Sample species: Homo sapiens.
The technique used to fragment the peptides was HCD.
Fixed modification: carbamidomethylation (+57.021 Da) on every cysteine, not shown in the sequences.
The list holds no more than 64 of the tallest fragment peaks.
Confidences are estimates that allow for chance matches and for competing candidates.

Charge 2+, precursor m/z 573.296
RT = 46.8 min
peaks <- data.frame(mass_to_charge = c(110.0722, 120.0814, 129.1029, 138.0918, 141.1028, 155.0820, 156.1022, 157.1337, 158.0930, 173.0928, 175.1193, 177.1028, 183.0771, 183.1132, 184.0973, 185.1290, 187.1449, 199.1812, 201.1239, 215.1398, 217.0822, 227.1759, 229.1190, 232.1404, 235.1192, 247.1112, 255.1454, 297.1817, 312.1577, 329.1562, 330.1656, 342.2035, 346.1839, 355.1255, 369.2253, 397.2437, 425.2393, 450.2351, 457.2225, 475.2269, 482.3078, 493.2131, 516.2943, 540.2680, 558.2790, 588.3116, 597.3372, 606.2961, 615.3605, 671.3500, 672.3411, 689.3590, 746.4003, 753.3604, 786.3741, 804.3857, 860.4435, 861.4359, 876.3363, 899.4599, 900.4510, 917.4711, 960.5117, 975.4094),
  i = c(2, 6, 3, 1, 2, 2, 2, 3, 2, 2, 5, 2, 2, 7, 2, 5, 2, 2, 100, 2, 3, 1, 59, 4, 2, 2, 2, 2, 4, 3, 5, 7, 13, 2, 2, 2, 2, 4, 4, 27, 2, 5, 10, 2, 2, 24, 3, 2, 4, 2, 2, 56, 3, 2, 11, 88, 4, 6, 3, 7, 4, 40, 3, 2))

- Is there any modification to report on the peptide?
  No, none to report.

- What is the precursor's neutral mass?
  That works out to 1144.577 Da: (m/z − 1.00728) × 2.

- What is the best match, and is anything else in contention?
  1. DLLDTLENGR - 0.99

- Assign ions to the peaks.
  y1 (175.1193), y2 (232.1404), y3 (346.1839), y4 (475.2269), y5 (588.3116), y6 (689.3590), y7 (804.3857), y8 (917.4711), b2 (229.1190), b3 (342.2035), b5 (558.2790), y1-17 (158.0930), y3-17 (329.1562), y7-18 (786.3741), y8-18 (899.4599), y8-17 (900.4510), y8-18^2+ (450.2351), b5-18 (540.2680), a2 (201.1239), internal-TL-28 (187.1449), internal-LL-28 (199.1812), internal-TL (215.1398), internal-DT (217.0822), internal-LL (227.1759), internal-LDT-18 (312.1577), internal-LDT (330.1656)

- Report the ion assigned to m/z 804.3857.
  Identity of m/z 804.3857: y7 - the last 7 residues (DTLENGR), charge 1+.

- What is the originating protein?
  Protein FAM43A (FAM43A, Q8N2R8), residues 312 to 321.